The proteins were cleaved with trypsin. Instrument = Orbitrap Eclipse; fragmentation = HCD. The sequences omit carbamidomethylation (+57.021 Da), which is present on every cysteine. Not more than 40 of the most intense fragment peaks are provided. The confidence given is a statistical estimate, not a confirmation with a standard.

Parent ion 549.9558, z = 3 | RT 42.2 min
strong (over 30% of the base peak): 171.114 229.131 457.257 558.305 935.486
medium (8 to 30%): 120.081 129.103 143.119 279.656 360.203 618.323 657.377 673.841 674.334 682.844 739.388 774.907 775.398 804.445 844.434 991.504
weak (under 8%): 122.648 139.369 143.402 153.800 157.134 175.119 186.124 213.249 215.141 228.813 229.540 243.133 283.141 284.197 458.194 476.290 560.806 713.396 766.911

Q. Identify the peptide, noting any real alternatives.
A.
1. VALEDGKMFVTPGAGR (high, 99%)

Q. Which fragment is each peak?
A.
Imm-F	120.08
a2	143.12
b2	171.11
y1	175.12
int GK	186.12
y5 2+	229.13
y6 2+	279.66
int PGAG	283.14
b3	284.20
y4	360.20
y5	457.26
y6	558.31
y11 2+	560.81
y12 2+	618.32
y7	657.38
y13-H2O 2+	673.84
y13-NH3 2+	674.33
y13 2+	682.84
b7	713.40
y14 2+	739.39
y15 2+	774.91
y8	804.45
b8	844.43
y9	935.49
b9	991.50

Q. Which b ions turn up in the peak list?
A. b2, b3, b7, b8 and b9.

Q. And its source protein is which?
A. Dihydropyrimidinase-related protein 4 (DPYSL4, O14531), residues 452 to 467.

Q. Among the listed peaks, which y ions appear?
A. y1, y4, y5, y6, y7, y8, y9, y11, y12, y13, y14 and y15.